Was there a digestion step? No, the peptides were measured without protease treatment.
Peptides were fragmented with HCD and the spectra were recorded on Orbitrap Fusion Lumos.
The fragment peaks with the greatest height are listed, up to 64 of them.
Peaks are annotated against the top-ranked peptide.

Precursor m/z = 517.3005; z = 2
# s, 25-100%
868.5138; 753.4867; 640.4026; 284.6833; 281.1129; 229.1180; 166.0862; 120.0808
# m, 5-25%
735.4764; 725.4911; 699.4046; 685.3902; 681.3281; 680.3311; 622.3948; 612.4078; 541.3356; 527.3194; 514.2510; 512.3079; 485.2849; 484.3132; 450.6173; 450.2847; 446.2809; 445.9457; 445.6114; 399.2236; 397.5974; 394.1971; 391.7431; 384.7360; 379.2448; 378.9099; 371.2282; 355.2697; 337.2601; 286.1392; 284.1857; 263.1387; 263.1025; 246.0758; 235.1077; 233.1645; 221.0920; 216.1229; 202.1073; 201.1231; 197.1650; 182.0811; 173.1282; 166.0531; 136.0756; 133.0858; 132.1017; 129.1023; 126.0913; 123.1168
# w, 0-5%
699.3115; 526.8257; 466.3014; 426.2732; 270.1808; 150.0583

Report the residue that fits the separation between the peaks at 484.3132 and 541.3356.
The gap is 57.0224, which matches glycine (G), residue mass 57.0215.

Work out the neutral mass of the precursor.
It is 1032.586 Da, since (m/z − 1.00728) × 2 gives that value.

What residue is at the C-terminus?
Phenylalanine (F).

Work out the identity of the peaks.
y1 +F	166.0862
y2 +D	281.1129
y3 +L	394.1971
b3 +KLI	355.2697
b4 +E	484.3132
b5 +G	541.3356
b6 +V	640.4026
b7 +L	753.4867
b8 +D	868.5138
y2-H2O	263.1025
b3-H2O	337.2601
b4-H2O	466.3014
b6-H2O	622.3948
b7-H2O	735.4764
a6	612.4078
a7	725.4911
internal-LD-CO	201.1231
internal-LD	229.1180
internal-GVL	270.1808
internal-EGV	286.1392
internal-IEGV	399.2236
immonium F	120.0808

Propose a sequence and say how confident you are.
1. KLIEGVLDF (99%)

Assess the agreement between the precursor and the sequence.
With a calculated m/z of 517.3001, the error comes to +0.9 ppm.

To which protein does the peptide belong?
Carnitine O-acetyltransferase (CRAT, P43155), residues 141 to 149.